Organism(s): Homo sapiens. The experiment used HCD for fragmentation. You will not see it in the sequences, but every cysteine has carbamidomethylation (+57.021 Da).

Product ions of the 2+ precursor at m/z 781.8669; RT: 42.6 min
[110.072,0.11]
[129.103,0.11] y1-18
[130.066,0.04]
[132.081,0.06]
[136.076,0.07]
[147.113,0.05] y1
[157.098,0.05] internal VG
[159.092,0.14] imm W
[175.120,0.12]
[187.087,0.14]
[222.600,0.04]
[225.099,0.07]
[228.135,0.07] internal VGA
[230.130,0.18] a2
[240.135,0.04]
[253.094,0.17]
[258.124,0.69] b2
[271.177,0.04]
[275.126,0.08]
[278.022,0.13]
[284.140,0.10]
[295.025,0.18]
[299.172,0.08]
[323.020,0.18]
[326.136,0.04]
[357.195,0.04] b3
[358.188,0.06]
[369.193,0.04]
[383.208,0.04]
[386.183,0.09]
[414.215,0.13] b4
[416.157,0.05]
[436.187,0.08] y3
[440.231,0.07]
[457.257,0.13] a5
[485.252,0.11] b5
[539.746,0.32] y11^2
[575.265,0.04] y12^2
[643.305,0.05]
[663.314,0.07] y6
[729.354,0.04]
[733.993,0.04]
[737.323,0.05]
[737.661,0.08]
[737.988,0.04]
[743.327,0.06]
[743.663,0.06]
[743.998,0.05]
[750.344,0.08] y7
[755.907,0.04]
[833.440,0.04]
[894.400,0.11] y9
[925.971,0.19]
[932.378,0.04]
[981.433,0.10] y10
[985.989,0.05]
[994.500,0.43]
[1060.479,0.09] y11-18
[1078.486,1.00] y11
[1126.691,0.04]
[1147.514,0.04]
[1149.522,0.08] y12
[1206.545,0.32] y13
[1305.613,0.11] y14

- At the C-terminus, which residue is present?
  K, that is, lysine.

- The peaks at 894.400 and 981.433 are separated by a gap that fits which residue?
  Gap 87.033: serine (S), residue mass 87.032.

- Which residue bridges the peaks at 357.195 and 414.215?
  The distance between the peaks is 57.020, which fits the residue mass of glycine (G), 57.021.

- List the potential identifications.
  AWVGAPSGSSGGICEK
Confidence: confident

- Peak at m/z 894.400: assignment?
  m/z 894.400 is y9: the last 9 residues (GSSGGICEK), charge 1+.

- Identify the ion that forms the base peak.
  At m/z 1078.486 the ion is y11, which denotes the last 11 residues (PSGSSGGICEK), charge 1+.